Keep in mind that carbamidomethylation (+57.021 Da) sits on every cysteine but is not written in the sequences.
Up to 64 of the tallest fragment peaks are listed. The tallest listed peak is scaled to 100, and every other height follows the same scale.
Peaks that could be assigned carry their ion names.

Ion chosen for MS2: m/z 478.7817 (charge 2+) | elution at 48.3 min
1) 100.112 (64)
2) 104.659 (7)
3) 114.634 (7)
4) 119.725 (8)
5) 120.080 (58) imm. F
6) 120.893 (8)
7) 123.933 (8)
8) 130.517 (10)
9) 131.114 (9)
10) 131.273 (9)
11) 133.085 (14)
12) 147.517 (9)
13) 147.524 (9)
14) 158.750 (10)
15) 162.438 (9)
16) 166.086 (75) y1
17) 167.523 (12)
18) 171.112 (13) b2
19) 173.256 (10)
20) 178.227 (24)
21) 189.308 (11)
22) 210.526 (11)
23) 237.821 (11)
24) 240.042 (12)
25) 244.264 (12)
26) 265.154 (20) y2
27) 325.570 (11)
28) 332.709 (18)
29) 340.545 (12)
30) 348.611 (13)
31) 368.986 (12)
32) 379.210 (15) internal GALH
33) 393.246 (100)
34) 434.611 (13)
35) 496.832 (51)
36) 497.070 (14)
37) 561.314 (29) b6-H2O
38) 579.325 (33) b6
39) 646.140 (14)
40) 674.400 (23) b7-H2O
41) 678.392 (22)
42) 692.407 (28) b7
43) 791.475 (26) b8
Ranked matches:
#1 IGALHSIVF [probable, 95%]
Modifications: none; Monoisotopic mass: 955.5491 Da; Error: -0.3 ppm; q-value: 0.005; Protein's organism: Homo sapiens; Termini: one end was not made by the enzyme

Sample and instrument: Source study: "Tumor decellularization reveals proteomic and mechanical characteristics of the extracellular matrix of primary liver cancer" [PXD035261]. Material from Homo sapiens was analysed. The study characterizes the extracellular matrix of primary liver cancers (hepatocellular carcinoma and cholangiocarcinoma) by decellularizing tumor and adjacent liver tissue and profiling the matrix proteome, alongside mechanical testing. Tumor and adjacent non-tumor matrix scaffolds from patients were analyzed by label-free proteomics, some with repeat injections. Proteins were proteolysed with trypsin. Which instrument and fragmentation? Orbitrap Fusion Lumos and HCD.